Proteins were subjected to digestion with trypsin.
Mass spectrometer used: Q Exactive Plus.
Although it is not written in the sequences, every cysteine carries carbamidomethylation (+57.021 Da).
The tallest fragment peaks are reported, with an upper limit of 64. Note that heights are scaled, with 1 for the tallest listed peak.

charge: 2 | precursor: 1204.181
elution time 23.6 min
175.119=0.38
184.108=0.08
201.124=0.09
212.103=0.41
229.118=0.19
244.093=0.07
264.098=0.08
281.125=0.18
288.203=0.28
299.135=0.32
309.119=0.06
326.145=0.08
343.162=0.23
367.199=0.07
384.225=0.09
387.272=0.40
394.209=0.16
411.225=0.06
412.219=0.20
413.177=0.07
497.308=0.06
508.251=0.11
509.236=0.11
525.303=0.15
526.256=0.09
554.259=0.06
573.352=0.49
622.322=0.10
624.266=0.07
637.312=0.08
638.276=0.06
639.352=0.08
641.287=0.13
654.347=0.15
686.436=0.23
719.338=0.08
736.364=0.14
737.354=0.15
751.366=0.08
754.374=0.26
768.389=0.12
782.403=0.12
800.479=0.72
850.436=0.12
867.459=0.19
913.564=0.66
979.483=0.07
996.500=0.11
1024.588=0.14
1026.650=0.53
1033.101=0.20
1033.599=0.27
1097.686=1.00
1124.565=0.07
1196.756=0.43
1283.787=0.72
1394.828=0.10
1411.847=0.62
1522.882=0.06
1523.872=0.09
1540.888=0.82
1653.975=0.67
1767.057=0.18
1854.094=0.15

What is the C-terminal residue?
R, that is, arginine.

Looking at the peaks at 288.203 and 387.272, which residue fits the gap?
The distance between the peaks is 99.069, which fits the residue mass of valine (V), 99.068.

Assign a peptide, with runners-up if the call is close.
VENPNSLLEQSVALLNLWVIR (highly likely)

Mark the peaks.
* 175.119 = y1
* 288.203 = y2
* 387.272 = y3
* 573.352 = y4
* 686.436 = y5
* 800.479 = y6
* 913.564 = y7
* 1026.650 = y8
* 1097.686 = y9
* 1196.756 = y10
* 1283.787 = y11
* 1411.847 = y12
* 1540.888 = y13
* 1653.975 = y14
* 1767.057 = y15
* 1854.094 = y16
* 1033.101 = y18^2
* 229.118 = b2
* 343.162 = b3
* 554.259 = b5
* 641.287 = b6
* 754.374 = b7
* 867.459 = b8
* 996.500 = b9
* 1124.565 = b10
* 1394.828 = y12-NH3
* 1522.882 = y13-H2O
* 1523.872 = y13-NH3
* 1024.588 = y18-NH3^2
* 624.266 = b6-NH3
* 736.364 = b7-H2O
* 737.354 = b7-NH3
* 850.436 = b8-NH3
* 979.483 = b9-NH3
* 201.124 = a2
* 184.108 = internal-NP-CO
* 212.103 = internal-NP
* 244.093 = internal-EN
* 281.125 = internal-PNS-H2O
* 299.135 = internal-PNS
* 326.145 = internal-NPN
* 412.219 = internal-PNSL
* 413.177 = internal-NPNS
* 525.303 = internal-PNSLL
* 654.347 = internal-PNSLLE
* 1033.599 = y18^2 13C

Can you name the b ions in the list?
b2, b3, b5, b6, b7, b8, b9 and b10.